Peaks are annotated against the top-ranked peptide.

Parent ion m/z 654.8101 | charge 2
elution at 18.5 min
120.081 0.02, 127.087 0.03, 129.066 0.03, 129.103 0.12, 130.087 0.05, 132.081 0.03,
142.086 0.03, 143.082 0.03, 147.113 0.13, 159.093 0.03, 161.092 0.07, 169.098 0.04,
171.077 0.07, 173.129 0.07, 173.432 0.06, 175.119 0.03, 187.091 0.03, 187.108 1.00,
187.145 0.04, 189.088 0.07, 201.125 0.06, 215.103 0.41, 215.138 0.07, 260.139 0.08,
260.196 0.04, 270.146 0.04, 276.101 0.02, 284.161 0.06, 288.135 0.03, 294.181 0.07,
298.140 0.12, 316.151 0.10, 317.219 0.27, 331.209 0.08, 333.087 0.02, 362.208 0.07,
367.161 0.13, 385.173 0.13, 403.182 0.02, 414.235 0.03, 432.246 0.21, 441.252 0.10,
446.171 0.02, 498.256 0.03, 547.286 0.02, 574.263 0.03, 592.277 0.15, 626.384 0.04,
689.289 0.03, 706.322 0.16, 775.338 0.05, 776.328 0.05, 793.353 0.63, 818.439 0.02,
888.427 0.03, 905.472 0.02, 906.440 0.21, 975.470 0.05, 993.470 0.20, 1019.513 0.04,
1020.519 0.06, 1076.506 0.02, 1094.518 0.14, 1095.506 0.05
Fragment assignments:
y(1)-H2O+	129.10
y(1)-NH3+	130.09
y(1)+	147.11
int TS-CO	161.09
int TS-H2O	171.08
int VT-CO	173.13
a(2)+	187.11
int TS	189.09
int VT	201.13
b(2)+	215.10
y(2)+	260.20
b(3)-H2O+	298.14
b(3)+	316.15
y(3)+	317.22
int C(+57.02)N(+0.98)G	333.09
b(4)-H2O+	385.17
b(4)+	403.18
y(4)-H2O+	414.24
y(4)+	432.25
int C(+57.02)N(+0.98)GL	446.17
b(5)-H2O+	498.26
y(5)+	592.28
y(6)-NH3+	689.29
y(6)+	706.32
y(7)-H2O+	775.34
y(7)-NH3+	776.33
y(7)+	793.35
y(8)-H2O+	888.43
y(8)+	906.44
y(9)+	993.47
y(10)-H2O+	1076.51
y(10)+	1094.52
Matches: {"DVTSLSNC(+57.02)N(+0.98)GLK": "99%"}
Mods: carbamidomethylation on C8 and deamidation on N9
Theoretical neutral mass: 1307.6027 Da
Mass error: +2.2 ppm
Matched intensity: 76%
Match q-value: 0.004
Order taken from the database: D1-V2

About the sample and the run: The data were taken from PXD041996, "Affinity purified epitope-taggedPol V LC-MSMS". Sample organism: Arabidopsis thaliana. Recorded for this sample: strain: T87 cell line; material: cultured cells; genotype: stably expressing 3xFLAG-10xHis-NRPE1 and GFP; extract: anti-FLAG affinity purified Pol V complex; medium: JPL3 medium. The enzyme used for digestion was trypsin. MS/MS on Q Exactive, fragmentation by HCD.